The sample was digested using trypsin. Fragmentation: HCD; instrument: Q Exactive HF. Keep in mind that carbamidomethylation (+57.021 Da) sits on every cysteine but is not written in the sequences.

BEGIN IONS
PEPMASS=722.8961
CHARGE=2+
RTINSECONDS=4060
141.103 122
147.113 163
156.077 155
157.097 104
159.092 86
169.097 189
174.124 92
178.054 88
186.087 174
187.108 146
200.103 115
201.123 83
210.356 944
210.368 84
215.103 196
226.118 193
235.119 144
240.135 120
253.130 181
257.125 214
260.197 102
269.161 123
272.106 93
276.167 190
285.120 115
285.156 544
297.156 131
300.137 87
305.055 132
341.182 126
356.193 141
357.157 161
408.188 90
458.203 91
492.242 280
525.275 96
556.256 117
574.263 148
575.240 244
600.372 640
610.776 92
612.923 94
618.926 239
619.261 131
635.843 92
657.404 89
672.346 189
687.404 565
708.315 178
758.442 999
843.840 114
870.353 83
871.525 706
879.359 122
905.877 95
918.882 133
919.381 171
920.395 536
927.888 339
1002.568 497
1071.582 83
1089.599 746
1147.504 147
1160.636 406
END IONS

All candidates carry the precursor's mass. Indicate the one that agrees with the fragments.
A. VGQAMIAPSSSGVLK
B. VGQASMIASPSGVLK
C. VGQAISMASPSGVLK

B.

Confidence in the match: 99%
Ions assigned: 758.442 (y(8)); 1089.599 (y(11)); 871.525 (y(9)); 600.372 (y(6)); 687.404 (y(7)); 285.156 (b(3)); 1002.568 (y(10)); 1160.636 (y(12)); 257.125 (int(GQA)); 186.087 (int(GQ)); 147.113 (y(1)); 574.263 (b(6)); 356.193 (b(4)); 341.182 (int(PSGV)); 556.256 (b(6)-H2O); 200.103 (int(QA)); 157.097 (b(2)); 260.197 (y(2)); 635.843 (y(13)-H2O^2); 1071.582 (y(11)-H2O)